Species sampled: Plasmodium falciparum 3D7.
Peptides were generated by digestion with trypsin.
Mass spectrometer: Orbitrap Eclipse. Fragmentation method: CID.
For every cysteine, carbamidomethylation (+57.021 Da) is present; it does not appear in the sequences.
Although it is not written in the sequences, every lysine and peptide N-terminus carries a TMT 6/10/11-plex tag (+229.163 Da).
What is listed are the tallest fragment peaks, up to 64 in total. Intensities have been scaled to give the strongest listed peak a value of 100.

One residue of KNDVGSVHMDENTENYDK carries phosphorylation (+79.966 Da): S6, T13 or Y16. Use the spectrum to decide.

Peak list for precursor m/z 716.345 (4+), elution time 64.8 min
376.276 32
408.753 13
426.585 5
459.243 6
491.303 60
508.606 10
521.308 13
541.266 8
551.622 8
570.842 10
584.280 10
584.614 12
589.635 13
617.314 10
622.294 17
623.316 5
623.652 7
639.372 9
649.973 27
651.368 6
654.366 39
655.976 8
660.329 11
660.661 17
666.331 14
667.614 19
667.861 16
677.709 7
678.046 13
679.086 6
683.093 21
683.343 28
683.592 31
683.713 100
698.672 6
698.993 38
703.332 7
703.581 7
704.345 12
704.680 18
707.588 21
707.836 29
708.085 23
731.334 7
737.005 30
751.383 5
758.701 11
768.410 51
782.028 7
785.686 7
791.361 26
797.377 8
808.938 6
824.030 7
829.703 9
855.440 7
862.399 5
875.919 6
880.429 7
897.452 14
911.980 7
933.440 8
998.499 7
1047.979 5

The ions b10+++ at 541.266, b11+++ at 584.280 and b12+++ at 622.294 fit S6 and not T13. Placement on S6 fits y3+ at 654.366, b14+++ at 698.993 and y4+ at 768.410; placement on Y16 does not. Answer: S6 (KNDVGS[Phospho]VHMDENTENYDK).

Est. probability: 99%
Peak assignments: y1+ at 376.276, b3++ at 408.753, b8+++ at 459.243, y2+ at 491.303, b6-H3PO4++ at 521.308, b10+++ at 541.266, b7-H3PO4++ at 570.842, b11+++ at 584.280, b11+++ isotope at 584.614, b12+++ at 622.294, b8-H3PO4++ at 639.372, y3+ at 654.366, b13+++ at 655.976, b14+++ at 698.993, b15+++ at 737.005, y4-NH3+ at 751.383, y4+ at 768.410, b16+++ at 791.361, b17+++ at 829.703, y12++ at 862.399, b11++ at 875.919, y5-NH3+ at 880.429, y5+ at 897.452, y6+ at 998.499, b14++ at 1047.979